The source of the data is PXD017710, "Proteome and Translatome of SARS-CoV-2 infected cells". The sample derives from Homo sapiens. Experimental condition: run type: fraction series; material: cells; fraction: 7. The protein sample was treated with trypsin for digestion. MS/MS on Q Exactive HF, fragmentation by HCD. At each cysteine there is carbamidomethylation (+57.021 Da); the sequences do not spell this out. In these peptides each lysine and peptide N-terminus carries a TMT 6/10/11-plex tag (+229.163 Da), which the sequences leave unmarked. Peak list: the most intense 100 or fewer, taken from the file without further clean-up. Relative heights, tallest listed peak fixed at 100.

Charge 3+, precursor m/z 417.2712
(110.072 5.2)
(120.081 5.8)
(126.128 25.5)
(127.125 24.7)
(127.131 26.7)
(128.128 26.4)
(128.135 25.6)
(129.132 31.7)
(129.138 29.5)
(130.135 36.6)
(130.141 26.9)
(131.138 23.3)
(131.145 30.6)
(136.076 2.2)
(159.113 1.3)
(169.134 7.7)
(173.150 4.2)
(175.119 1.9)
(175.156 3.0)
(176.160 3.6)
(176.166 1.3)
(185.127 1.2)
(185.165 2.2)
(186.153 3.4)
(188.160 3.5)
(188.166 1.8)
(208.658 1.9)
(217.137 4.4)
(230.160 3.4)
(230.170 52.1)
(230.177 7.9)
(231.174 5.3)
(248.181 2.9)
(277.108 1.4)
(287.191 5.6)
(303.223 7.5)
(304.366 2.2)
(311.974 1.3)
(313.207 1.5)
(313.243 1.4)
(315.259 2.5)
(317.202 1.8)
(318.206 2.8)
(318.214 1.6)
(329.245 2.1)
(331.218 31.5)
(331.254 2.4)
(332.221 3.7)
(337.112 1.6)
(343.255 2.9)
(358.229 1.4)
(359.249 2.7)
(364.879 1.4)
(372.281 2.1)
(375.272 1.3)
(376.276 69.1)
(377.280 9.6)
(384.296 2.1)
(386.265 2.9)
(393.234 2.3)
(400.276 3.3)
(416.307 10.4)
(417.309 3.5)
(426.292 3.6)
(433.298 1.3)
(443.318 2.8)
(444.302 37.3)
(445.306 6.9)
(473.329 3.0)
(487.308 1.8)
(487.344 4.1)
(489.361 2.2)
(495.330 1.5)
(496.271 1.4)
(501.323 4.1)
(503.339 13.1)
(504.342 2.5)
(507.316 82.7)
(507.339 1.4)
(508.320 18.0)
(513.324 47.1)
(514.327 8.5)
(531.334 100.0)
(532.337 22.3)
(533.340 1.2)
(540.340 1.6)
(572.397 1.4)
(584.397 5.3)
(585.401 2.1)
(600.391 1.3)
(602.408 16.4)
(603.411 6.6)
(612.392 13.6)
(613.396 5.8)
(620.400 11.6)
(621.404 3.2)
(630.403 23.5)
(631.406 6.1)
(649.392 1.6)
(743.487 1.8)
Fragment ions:
ion	m/z
y1 +K	376.276
y2 +M	507.316
y3 +I	620.400
b1 +T	331.218
b2 +I	444.302
b3 +S	531.334
b4 +V	630.403
b5 +I	743.487
y1-NH3	359.249
b2-H2O	426.292
b3-H2O	513.324
b4-H2O	612.392
a1	303.223
a3	503.339
a4	602.408
tag ion	230.170
reporter ion	126.128
reporter ion	127.125
reporter ion	127.131
reporter ion	128.128
reporter ion	128.135
reporter ion	129.132
reporter ion	129.138
reporter ion	130.135
reporter ion	130.141
reporter ion	131.138
reporter ion	131.145
tag ion M+1	231.174
b1 M+1	332.221
y1 M+1	377.280
b2 M+1	445.306
a3 M+1	504.342
y2 M+1	508.320
b3-H2O M+1	514.327
b3 M+1	532.337
b3 M+2	533.340
a4 M+1	603.411
b4-H2O M+1	613.396
y3 M+1	621.404
b4 M+1	631.406
Proposed sequence: TISVIMK (99%)
Molecular formula: C51[13C]8H106N10[15N]2O14S; Calculated mass: 1248.7881 Da; Matched intensity: 85%; Bonds covered: 6 of 6; Source protein: Sulfide:quinone oxidoreductase, mitochondrial (SQOR, Q9Y6N5); Residues whose order the peaks leave open: none